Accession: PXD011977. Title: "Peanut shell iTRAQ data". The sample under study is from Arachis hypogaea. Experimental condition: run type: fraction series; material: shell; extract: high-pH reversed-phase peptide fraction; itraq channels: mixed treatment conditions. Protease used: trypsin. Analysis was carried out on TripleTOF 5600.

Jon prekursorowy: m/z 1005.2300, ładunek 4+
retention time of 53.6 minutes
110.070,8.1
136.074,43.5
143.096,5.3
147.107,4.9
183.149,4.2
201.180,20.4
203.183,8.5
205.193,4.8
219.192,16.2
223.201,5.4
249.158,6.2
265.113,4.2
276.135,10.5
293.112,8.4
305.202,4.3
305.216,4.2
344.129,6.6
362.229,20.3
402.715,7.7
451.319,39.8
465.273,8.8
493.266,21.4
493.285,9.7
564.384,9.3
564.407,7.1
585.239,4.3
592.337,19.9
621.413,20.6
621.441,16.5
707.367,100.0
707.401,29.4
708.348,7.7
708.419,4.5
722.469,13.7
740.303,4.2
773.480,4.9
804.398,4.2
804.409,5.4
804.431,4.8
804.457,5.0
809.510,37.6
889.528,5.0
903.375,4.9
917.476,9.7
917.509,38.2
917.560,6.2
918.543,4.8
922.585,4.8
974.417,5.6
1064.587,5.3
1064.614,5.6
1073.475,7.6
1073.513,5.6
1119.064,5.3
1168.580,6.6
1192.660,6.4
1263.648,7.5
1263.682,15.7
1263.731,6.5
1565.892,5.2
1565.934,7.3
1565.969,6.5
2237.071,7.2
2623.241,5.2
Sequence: (+304.21)-GMVDPLFQAPMDTGTHYAVMSSYEYLSTGLK(+304.21) (near certain)
Mods: an iTRAQ 8-plex tag on the N-terminus and an iTRAQ 8-plex tag on K31
Chemical formula: C166[13C]14H277N41[15N]2O54S3
Calculated monoisotopic mass: 4016.9824 Da
Precursor mass error: -22.7 ppm
Explained intensity: 61%
Bond coverage: 16 of 30
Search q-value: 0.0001
Observed mass: 4016.891 Da
Residues whose order the peaks leave open: Q8-A9, P10-A18, M20-Y25
What each peak is: {"y1": 451.319, "y2": 564.407, "y3": 621.413, "y4": 722.469, "y5": 809.510, "y6": 922.585, "b1": 362.229, "b2": 493.266, "b3": 592.337, "b4": 707.367, "b5": 804.431, "b6": 917.509, "b7": 1064.587, "b9": 1263.682, "b18": 2237.071, "b19++": 1168.580, "y17-NH3++": 1119.064, "b22-H2O": 2623.241, "a2": 465.273, "FQ internal": 276.135, "YE internal": 293.112, "PMD internal": 344.129, "imm. H": 110.070, "imm. Y": 136.074, "whole tag": 305.216}